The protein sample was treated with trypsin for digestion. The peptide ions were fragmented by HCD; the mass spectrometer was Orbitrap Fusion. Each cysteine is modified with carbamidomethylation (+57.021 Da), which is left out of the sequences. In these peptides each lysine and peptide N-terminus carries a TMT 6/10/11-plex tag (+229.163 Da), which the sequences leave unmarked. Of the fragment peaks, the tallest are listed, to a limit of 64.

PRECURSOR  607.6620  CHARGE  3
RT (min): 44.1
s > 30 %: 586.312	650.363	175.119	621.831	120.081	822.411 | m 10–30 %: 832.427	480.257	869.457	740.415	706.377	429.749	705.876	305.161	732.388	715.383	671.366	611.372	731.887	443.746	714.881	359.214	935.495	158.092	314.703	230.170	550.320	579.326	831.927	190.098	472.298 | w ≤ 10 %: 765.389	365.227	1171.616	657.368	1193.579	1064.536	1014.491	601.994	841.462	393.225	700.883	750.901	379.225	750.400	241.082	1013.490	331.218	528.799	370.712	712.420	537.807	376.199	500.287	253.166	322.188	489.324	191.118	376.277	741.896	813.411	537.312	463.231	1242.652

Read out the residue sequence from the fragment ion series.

The precursor is at m/z 607.6620, its charge is 3+, and its neutral mass is 1819.964 Da.

For the y series, read from the C-terminus and start from water plus a proton (19.018):
y1 175.119: +156.101 = R
y2 322.188: +147.069 = F
y3 393.225: +71.037 = A
y4 480.257: +87.032 = S
y5 579.326: +99.069 = V
y6 650.363: +71.037 = A
y7 765.389: +115.026 = D
y8 822.411: +57.022 = G
y9 935.495: +113.084 = L/I
y10 1064.536: +129.041 = E
y11 1193.579: +129.043 = E
Gap between the last y ion and the whole peptide (MH+): 627.39 = an unresolved gap

The b-ion series, read from the N-terminus, with a start of 1.007 (one proton):
b1 359.214: +358.207 = E with the terminal +229.16
b2 472.298: +113.084 = L/I
b? 1171.616: +699.318 = an unresolved gap
b? 1242.652: +71.036 = A

Across the two ladders, b 472.298 to the complement of y 1193.579: 156.10 = R

The peptide in the match is ELREELGDAVSAFR, at 1819.963 Da by calculation. These steps cannot tell L from I.

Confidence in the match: firm
Annotation:
b8^2: 586.312
y6: 650.363
y1: 175.119
b9^2: 621.831
imm F: 120.081
y8: 822.411
y4: 480.257
b5-NH3: 869.457
b4-NH3: 740.415
b11-H2O^2 M+1: 706.377
b11-H2O^2: 705.876
y2-NH3: 305.161
y13^2 M+1: 732.388
b11^2 M+1: 715.383
b10^2: 671.366
b3-NH3: 611.372
y13^2: 731.887
b5^2: 443.746
b11^2: 714.881
b1: 359.214
y9: 935.495
y1-NH3: 158.092
b3^2: 314.703
whole tag: 230.170
y5: 579.326
b2: 472.298
y7: 765.389
b8: 1171.616
y11: 1193.579
y10: 1064.536
y3: 393.225
b12^2 M+1: 750.901
b4^2: 379.225
b12^2: 750.400
a1: 331.218
b7^2: 528.799
b4-NH3^2: 370.712
y3-NH3: 376.199
b6^2: 500.287
y2: 322.188
y4-NH3: 463.231
b9: 1242.652